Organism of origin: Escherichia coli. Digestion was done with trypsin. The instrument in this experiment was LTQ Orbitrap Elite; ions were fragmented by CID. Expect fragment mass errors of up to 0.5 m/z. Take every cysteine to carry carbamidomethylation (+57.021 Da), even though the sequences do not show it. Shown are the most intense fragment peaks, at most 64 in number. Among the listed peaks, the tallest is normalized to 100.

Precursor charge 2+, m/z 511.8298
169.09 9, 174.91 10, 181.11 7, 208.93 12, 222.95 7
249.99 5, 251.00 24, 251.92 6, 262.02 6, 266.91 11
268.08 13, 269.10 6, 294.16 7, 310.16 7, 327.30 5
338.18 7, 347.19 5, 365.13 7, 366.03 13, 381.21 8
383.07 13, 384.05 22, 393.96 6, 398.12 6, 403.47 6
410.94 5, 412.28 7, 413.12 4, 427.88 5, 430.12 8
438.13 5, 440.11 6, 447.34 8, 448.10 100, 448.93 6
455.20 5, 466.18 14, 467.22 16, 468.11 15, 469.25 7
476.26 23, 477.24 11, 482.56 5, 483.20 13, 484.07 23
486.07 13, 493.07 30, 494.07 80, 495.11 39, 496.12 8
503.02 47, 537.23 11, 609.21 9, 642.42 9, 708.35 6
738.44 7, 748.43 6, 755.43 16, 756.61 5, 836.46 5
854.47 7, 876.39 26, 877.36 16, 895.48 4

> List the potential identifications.
- APVIRPNKK (prob. 0.99)

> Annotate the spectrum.
486.07 y4, 642.42 y5, 755.43 y6, 854.47 y7, 476.26 y8++, 169.09 b2, 268.08 b3, 381.21 b4, 537.23 b5, 748.43 b7, 876.39 b8, 738.44 y6-NH3, 836.46 y7-H2O, 249.99 b3-H2O, 503.02 precursor-H2O++, 756.61 y6 isotope, 877.36 b8 isotope